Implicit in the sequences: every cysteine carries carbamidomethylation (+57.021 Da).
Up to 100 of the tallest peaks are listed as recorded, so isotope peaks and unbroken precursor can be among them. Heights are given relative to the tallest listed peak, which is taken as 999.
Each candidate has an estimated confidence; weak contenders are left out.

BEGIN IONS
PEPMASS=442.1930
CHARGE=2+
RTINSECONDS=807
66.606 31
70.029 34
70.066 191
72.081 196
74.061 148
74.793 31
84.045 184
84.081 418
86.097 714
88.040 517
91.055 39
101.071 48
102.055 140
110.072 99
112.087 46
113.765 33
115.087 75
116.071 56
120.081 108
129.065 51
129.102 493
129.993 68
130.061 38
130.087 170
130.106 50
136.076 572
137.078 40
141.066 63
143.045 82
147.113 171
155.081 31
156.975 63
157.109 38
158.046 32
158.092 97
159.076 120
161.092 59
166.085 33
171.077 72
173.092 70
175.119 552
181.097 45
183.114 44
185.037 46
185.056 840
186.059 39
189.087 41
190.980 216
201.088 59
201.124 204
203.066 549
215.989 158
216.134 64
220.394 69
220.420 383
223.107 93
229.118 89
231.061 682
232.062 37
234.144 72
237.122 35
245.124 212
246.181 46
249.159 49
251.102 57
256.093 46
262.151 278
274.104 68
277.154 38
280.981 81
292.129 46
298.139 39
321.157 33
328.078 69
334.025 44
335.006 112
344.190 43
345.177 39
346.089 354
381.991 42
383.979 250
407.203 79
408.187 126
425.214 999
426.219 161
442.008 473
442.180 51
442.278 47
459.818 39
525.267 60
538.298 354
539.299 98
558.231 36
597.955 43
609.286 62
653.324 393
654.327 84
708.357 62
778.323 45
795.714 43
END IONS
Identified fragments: 175.119 (y1), 262.151 (y2), 425.214 (y3), 538.298 (y4), 653.324 (y5), 231.061 (b2), 346.089 (b3), 157.109 (y1-H2O), 158.092 (y1-NH3), 245.124 (y2-NH3), 407.203 (y3-H2O), 408.187 (y3-NH3), 328.078 (b3-H2O), 88.040 (a1), 203.066 (a2), 201.124 (internal DI-CO), 223.107 (internal YS-CO), 229.118 (internal DI), 249.159 (internal IY-CO), 251.102 (internal YS), 277.154 (internal IY), 86.097 (immonium L/I), 112.087 (immonium R-NH3), 136.076 (immonium Y), 137.078 (immonium Y iso1), 232.062 (b2 iso1), 426.219 (y3 iso1), 539.299 (y4 iso1), 654.327 (y5 iso1)
Hits:
1. DDDIYSR (confidence 0.99)
Modified residues: none
Molecular formula: C36H54N10O16
Error: -0.5 ppm
Intensity explained: 50%
Bond coverage: 5 of 6
From protein: General negative regulator of transcription subunit 5 (NOT5, Q12514)
Organism: Saccharomyces cerevisiae
Measured neutral mass: 882.371 Da

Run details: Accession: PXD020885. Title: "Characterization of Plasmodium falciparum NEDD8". Sample organism: Saccharomyces cerevisiae. Sample details: strain: BY4741; material: anti-HA immunoprecipitate of cell lysate; genotype: wild type; treatment: anti-HA immunoprecipitation; medium: YPD; extract: in-gel tryptic digest. The sample was digested using trypsin. Precursors were fragmented using HCD; instrument: Q Exactive HF.